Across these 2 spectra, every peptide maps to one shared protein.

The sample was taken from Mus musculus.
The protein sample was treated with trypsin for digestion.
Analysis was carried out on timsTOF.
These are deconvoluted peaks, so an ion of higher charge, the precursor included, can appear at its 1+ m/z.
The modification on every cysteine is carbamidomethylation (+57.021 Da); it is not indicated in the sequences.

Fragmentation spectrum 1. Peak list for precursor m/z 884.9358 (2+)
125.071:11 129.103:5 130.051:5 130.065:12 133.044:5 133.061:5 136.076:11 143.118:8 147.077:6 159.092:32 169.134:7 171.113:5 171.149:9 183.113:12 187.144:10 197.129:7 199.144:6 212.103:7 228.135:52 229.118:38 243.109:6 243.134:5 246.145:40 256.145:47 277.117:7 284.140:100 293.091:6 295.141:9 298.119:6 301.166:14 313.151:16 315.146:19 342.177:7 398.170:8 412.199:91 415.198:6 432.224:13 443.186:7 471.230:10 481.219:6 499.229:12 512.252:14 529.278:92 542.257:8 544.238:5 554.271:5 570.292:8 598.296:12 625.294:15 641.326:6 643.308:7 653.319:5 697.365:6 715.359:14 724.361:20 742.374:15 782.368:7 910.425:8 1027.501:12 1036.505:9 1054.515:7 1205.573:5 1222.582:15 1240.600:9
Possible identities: {"VVGGQEATPNTWPWQV": "confident, 99%"}
Annotated peaks:
246.145 → y(2)
432.224 → y(3)
529.278 → y(4)
715.359 → y(5)
1027.501 → y(8)
199.144 → b(2)
570.292 → b(6)
641.326 → b(7)
742.374 → b(8)
1054.515 → b(11)
1240.600 → b(12)
228.135 → y(2)-H2O
229.118 → y(2)-NH3
415.198 → y(3)-NH3
512.252 → y(4)-NH3
724.361 → b(8)-H2O
1036.505 → b(11)-H2O
1222.582 → b(12)-H2O
171.149 → a(2)
243.109 → int. GGQ
295.141 → int. TPN-H2O
313.151 → int. TPN
342.177 → int. VGGQ
412.199 → int. PWQ
499.229 → int. PNTW
782.368 → int. PNTWPW
159.092 → W immonium

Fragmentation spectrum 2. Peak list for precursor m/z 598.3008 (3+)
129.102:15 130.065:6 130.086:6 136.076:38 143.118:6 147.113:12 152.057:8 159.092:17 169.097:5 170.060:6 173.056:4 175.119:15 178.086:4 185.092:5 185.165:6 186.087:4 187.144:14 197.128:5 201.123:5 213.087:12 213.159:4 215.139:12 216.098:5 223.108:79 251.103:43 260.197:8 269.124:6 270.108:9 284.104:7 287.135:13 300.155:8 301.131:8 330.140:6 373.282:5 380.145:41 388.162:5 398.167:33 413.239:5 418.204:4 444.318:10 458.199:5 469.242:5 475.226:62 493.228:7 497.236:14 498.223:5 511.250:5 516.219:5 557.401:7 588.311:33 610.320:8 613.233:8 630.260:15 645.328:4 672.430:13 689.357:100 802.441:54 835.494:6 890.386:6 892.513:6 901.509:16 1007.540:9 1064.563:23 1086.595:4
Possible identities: {"WNSQNVGN[Deamidated]GYDIALIK": "confident, 99%"}
Annotated peaks:
147.113 → y(1)
260.197 → y(2)
373.282 → y(3)
187.144 → y(3) 2+
444.318 → y(4)
557.401 → y(5)
672.430 → y(6)
835.494 → y(7)
892.513 → y(8)
1007.540 → y(9)
1064.563 → y(10)
301.131 → b(2)
388.162 → b(3)
516.219 → b(4)
630.260 → b(5)
129.102 → y(1)-H2O
130.086 → y(1)-NH3
284.104 → b(2)-NH3
613.233 → b(5)-NH3
300.155 → int. DIA
330.140 → int. NSQ
413.239 → int. DIAL
136.076 → Y immonium
159.092 → W immonium

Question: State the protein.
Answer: Chymotrypsin-like elastase family member 2A (Cela2a, P05208).

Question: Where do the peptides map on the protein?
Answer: VVGGQEATPNTWPWQV (31-46), WNSQNVGNGYDIALIK (113-128).

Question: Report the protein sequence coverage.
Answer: They cover 32 of 271 residues (12%).